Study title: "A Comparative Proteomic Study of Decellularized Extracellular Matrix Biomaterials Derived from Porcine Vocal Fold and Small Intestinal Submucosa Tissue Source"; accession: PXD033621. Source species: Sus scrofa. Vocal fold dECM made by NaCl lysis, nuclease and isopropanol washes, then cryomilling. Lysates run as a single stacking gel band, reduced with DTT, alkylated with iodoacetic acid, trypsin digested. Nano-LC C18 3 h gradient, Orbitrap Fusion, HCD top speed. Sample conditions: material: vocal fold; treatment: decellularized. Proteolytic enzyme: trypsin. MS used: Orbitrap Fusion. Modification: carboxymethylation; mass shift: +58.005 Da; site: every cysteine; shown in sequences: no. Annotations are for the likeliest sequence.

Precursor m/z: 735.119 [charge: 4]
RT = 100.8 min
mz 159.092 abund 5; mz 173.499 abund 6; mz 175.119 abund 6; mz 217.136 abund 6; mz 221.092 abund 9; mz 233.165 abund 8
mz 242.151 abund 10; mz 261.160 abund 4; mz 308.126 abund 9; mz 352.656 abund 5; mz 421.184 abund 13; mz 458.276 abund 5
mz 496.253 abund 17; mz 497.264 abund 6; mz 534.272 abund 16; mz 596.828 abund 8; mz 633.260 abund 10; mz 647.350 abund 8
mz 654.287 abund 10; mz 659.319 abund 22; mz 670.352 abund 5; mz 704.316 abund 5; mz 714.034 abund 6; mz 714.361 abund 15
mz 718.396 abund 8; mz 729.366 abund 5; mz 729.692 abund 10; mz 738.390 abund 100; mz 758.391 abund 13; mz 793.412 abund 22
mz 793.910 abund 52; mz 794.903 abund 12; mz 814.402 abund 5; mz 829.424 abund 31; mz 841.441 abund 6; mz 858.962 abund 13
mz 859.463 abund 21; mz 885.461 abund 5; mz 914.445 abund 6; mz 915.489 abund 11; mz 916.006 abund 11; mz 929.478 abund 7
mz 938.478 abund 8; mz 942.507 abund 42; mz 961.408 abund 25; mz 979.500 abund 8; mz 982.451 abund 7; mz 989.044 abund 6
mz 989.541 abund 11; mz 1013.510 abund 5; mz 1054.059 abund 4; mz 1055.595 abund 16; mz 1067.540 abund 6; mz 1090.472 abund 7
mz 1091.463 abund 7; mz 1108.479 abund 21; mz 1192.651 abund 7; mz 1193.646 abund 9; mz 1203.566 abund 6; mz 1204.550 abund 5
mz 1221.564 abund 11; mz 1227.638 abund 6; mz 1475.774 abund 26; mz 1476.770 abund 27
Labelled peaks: 175.119 [y1] | 221.092 [b2] | 233.165 [internal-FI-CO] | 242.151 [internal-LQ] | 261.160 [internal-FI] | 308.126 [b3] | 421.184 [internal-PGEH] | 496.253 [y4] | 534.272 [internal-PGEHI] | 596.828 [y10^2] | 633.260 [b7] | 647.350 [internal-PGEHII] | 659.319 [y5] | 738.390 [y13^2] | 758.391 [y6] | 793.412 [y14-H2O^2] | 793.910 [y14-NH3^2] | 829.424 [y7] | 858.962 [y15^2] | 859.463 [y15^2 M+1] | 942.507 [y8] | 961.408 [b10] | 989.044 [y17^2] | 989.541 [y17^2 M+1] | 1055.595 [y9] | 1090.472 [b11-H2O] | 1091.463 [b11-NH3] | 1108.479 [b11] | 1192.651 [y10] | 1193.646 [y10 M+1] | 1203.566 [b12-H2O] | 1204.550 [b12-NH3] | 1221.564 [b12] | 1475.774 [y13] | 1476.770 [y13 M+1]
Ranking:
1. YGSPGGNAQEFILQPGEHIIAVYGTYR (50%)
2. YGSPGGNAQEFILQPGEHILAVYGTYR (50%)